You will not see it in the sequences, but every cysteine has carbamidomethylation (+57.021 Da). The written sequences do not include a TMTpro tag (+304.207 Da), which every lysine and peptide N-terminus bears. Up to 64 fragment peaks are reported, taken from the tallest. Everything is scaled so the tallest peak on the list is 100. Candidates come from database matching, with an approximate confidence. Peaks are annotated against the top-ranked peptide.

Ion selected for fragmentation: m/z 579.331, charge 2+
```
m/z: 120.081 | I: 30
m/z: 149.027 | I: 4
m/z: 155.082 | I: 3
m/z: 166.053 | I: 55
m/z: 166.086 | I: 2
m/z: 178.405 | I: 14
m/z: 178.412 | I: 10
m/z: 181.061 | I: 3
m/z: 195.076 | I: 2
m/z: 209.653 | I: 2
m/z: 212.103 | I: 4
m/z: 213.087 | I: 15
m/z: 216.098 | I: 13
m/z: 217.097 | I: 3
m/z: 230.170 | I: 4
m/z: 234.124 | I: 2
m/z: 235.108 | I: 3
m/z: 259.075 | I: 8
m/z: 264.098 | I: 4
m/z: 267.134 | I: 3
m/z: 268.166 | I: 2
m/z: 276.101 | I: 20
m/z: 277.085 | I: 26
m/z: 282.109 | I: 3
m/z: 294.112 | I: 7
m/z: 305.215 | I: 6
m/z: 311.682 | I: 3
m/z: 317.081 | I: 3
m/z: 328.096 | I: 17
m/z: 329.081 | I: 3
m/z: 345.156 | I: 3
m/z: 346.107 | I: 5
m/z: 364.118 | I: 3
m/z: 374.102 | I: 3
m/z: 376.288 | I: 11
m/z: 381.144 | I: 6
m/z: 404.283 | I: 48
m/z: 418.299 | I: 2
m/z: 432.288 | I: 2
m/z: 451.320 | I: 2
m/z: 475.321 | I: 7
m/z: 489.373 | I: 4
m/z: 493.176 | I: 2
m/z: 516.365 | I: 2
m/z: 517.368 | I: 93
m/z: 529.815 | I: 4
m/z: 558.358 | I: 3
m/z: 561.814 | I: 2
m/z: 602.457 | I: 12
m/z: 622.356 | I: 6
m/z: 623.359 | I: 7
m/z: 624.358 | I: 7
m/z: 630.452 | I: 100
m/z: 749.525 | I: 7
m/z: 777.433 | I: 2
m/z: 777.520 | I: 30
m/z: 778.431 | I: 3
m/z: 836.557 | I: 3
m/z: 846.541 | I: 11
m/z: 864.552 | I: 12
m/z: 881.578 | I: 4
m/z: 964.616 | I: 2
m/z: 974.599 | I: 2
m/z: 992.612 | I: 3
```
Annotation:
  166.05 y(1) +M(+15.99)
  294.11 y(2) +Q
  381.14 y(3) +S
  404.28 b(1) +V
  517.37 b(2) +L
  630.45 b(3) +I
  777.52 b(4) +F
  864.55 b(5) +S
  992.61 b(6) +Q
  276.10 y(2)-H2O
  277.09 y(2)-NH3
  364.12 y(3)-NH3
  846.54 b(5)-H2O
  974.60 b(6)-H2O
  376.29 a(1)
  489.37 a(2)
  602.46 a(3)
  749.53 a(4)
  836.56 a(5)
  964.62 a(6)
  216.10 int SQ
  217.10 int FS-H2O
  235.11 int FS
  120.08 immonium F
  305.22 tag ion
Potential peptides:
* VLIFSQM(+15.99) - 0.70
* VLLFSQM(+15.99) - 0.30
Mass alone cannot separate the I and L versions.
Observed mass: 1156.647 Da

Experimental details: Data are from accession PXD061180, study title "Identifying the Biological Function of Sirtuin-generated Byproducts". Origin (species): Homo sapiens. Experimental condition: strain: HCT116; material: cell lysate; extract: soluble fraction after 48-58 °C heat gradient; multiplexed treatments: water control, O-acetyl-ADP-ribose, ADP-ribose, nicotinamide, NAD, AMP (1 mM each). enzyme=trypsin. MS instrument: Orbitrap Fusion Lumos | fragmentation: HCD.